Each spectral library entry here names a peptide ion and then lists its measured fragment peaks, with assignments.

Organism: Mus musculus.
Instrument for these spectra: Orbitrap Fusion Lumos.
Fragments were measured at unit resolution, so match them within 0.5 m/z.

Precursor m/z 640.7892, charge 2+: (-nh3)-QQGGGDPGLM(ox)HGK
> 127.03,8
> 129.08,54 y1-H2O+
> 130.08,10
> 147.05,11 y1+
> 155.03,7
> 172.05,19
> 195.06,13
> 204.19,22 y2+
> 212.13,13 a2+
> 213.09,7
> 214.11,7
> 215.15,8
> 230.14,10
> 240.14,39 b2+
> 241.17,11
> 268.16,10
> 280.11,7 b3-NH3+
> 285.12,7
> 287.19,56
> 297.13,40 b3+
> 309.08,18
> 323.19,7 y3-H2O+
> 337.15,22 b4-NH3+
> 341.22,45 y3+
> 342.04,10
> 346.35,24
> 351.24,7
> 354.05,21 b4+
> 366.21,11
> 369.24,12
> 378.38,83 y7++
> 383.23,7 a5+
> 394.10,19 b5-NH3+
> 411.17,16 b5+
> 415.13,14
> 424.18,25
> 463.21,8
> 488.14,27 y4+
> 489.17,10 y4+ 13C
> 508.21,9 b6-H2O+
> 509.19,13 b6-NH3+
> 524.25,12
> 525.60,14
> 526.23,10 b6+
> 527.26,8
> 529.07,11
> 552.20,12
> 557.15,9
> 562.29,7
> 563.31,9
> 576.20,10
> 577.12,9
> 581.34,7
> 594.28,15
> 601.31,8 y5+
> 609.32,9
> 658.23,22 y6+
> 673.31,16
> 691.28,100
> 692.26,32
> 755.31,70 y7+
> 756.29,30 y7+ 13C
> 757.32,7
> 837.51,7
Confidence in the match: 99%

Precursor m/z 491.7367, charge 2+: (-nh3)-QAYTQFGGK
> 129.18,19 y1-H2O+
> 130.14,14
> 136.11,100 Imm-Y
> 137.07,9
> 147.10,15 y1+
> 155.13,9 a2+
> 158.06,4
> 159.03,7
> 169.09,6
> 175.10,7
> 183.18,10 b2+
> 186.13,6 y2-H2O+
> 187.07,8 y2-NH3+
> 192.10,3
> 195.06,4
> 201.18,4
> 204.16,12 y2+
> 205.16,4
> 212.12,3
> 213.12,3
> 217.11,3
> 219.11,6
> 221.14,3
> 229.13,4
> 230.17,13
> 231.11,4
> 235.08,3
> 237.15,8
> 240.18,3
> 247.08,7
> 248.10,4
> 259.09,3
> 261.19,28 y3+
> 262.14,6
> 265.10,5
> 268.19,3
> 296.22,3
> 318.08,4
> 346.15,4 b3+
> 372.13,4
> 375.15,3
> 376.19,3
> 390.21,4
> 392.18,3
> 393.12,3
> 407.21,4
> 408.20,35 y4+
> 409.25,9 y4+ 13C
> 429.31,8
> 430.32,3
> 446.14,5
> 447.27,5
> 448.06,3
> 456.14,3
> 460.40,3
> 468.94,6
> 477.20,6
> 518.24,5
> 519.25,17 y5-NH3+
> 520.16,5 y5-NH3+ 13C
> 536.29,6 y5+
> 545.30,4
> 637.26,13 y6+
> 638.26,4 y6+ 13C
Confidence in the match: 99%

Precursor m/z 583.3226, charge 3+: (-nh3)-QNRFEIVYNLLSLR
> 129.06,22
> 130.09,14
> 136.08,73 Imm-Y
> 147.11,16
> 173.02,14
> 175.23,37 y1+
> 185.11,15
> 186.10,14
> 190.04,32
> 199.21,16
> 201.18,15
> 227.11,16
> 243.13,16
> 245.06,14
> 271.08,14 y2-NH3+
> 278.14,19
> 284.24,14
> 345.07,14
> 346.35,16
> 357.10,14
> 358.11,19 y3-NH3+ or y6++
> 367.14,19
> 369.11,14
> 375.17,45 y3+
> 376.10,14 y3+ 13C
> 382.24,24 b3+
> 383.44,18
> 384.28,15
> 386.23,16 b6++
> 390.11,27
> 428.28,18
> 446.13,15
> 466.16,18
> 479.03,16
> 488.27,70 y4+
> 489.20,50
> 491.11,35
> 495.11,14
> 498.32,15
> 529.11,24 b4+
> 555.27,17
> 556.00,15
> 565.14,33
> 566.08,22
> 586.13,16
> 601.33,36 y5+
> 602.42,29
> 658.18,100 b5+
> 659.13,43 b5+ 13C
> 715.35,54 y6+
> 716.32,19 y6+ 13C
> 743.27,19
> 771.25,88 b6+
> 772.19,43 b6+ 13C
> 842.31,33
> 843.36,20
> 861.41,21 y7-NH3+
> 870.40,51 b7+
> 871.39,17 b7+ 13C
> 878.46,28 y7+
> 879.26,31
> 1033.41,14 b8+
> 1147.39,22 b9+
> 1148.60,15
Confidence in the match: 99%

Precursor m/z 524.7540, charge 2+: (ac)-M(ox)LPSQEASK
> 129.18,19
> 130.20,10
> 131.18,19
> 136.13,7
> 147.13,12 y1+
> 157.07,6
> 162.09,7 a1+
> 173.16,6
> 175.15,14
> 183.13,6
> 185.13,5
> 190.07,100 b1+
> 191.08,10
> 197.14,6
> 199.12,7
> 211.16,9
> 214.13,5
> 216.14,7 y2-H2O+
> 225.16,8
> 226.10,5
> 227.12,5
> 234.13,6 y2+
> 242.18,33
> 243.19,5
> 258.20,4
> 270.15,5
> 295.14,9
> 305.14,8 y3+
> 312.17,4
> 313.15,9
> 319.26,5
> 337.21,5
> 338.14,61
> 339.20,9
> 345.10,4
> 355.14,14
> 373.75,18 y7++
> 416.21,6 y4-H2O+
> 434.26,8 y4+
> 442.15,10
> 453.23,8
> 459.44,13
> 460.33,6
> 474.66,18
> 485.17,6
> 489.25,5
> 513.16,10
> 545.15,7 y5-NH3+
> 562.22,6 y5+
> 581.24,15
> 582.21,7
> 600.28,5
> 649.23,16 y6+
> 650.19,5 y6+ 13C
> 694.25,19
> 728.27,6 y7-H2O+
> 746.33,42 y7+
> 747.30,13 y7+ 13C
> 794.30,5
> 807.37,28
> 808.30,15
> 851.29,11
> 859.30,10 y8+
> 860.35,5 y8+ 13C
Confidence in the match: 99%

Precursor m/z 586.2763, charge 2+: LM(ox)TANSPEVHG
> 129.04,38
> 130.01,19
> 136.07,16
> 147.09,19
> 169.15,23
> 175.10,27
> 180.13,100
> 181.14,16
> 185.04,14
> 197.17,16
> 201.13,13
> 213.11,72 y2+
> 214.14,15
> 215.08,15
> 226.18,21
> 227.05,16
> 240.11,11
> 244.16,30
> 249.07,14
> 258.13,14
> 261.08,28 b2+
> 298.28,14
> 312.13,27 y3+
> 326.11,11
> 343.09,35
> 345.13,11
> 352.29,40
> 353.16,11
> 362.07,12 b3+
> 366.12,14
> 380.15,12
> 382.93,15
> 412.22,13
> 415.25,12 b4-H2O+
> 419.76,13
> 421.29,12
> 425.36,14
> 449.32,13
> 451.83,14
> 458.19,26
> 463.20,13
> 464.47,14
> 466.81,12
> 478.36,11
> 481.02,16
> 488.76,16
> 511.07,12
> 514.12,15
> 521.39,13
> 522.24,14
> 532.32,12
> 538.11,53 y5+
> 550.23,12
> 558.20,14
> 568.07,13
> 569.17,34
> 577.56,14
> 578.19,29
> 625.28,14 y6+
> 731.36,12 b7+
> 739.34,13 y7+
> 810.24,18 y8+
> 827.26,15
> 911.32,19 y9+
Confidence in the match: 99%